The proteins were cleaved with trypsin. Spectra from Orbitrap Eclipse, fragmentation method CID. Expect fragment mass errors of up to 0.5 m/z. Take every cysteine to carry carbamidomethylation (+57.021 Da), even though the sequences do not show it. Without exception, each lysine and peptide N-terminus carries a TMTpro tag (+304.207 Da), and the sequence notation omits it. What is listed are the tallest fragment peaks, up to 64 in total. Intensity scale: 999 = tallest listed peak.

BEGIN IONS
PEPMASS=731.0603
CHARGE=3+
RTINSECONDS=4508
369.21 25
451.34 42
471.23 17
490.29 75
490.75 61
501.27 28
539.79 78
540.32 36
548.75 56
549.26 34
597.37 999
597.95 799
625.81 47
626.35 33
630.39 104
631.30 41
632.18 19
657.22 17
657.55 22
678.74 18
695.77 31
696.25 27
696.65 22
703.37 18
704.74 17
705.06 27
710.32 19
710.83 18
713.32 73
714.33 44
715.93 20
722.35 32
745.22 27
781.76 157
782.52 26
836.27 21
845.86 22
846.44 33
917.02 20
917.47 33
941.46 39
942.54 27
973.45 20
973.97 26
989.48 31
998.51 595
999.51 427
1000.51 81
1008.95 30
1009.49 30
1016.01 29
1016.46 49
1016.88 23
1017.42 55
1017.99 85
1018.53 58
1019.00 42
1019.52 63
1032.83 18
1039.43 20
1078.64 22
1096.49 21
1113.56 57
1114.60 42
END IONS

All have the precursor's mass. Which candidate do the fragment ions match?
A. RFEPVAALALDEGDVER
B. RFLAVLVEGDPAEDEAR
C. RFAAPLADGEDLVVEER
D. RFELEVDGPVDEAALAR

D, i.e. RFELEVDGPVDEAALAR.

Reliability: confident, 99%
Ions assigned: y5 501.27 | b7^2 597.37 | b8^2 625.81 | y6 630.39 | y6 iso1 631.30 | b11^2 781.76 | b14^2 917.02 | y9 941.46 | y9 iso1 942.54 | y10 998.51 | y10 iso1 999.51 | b6 1078.64 | y11 1113.56 | y11 iso1 1114.60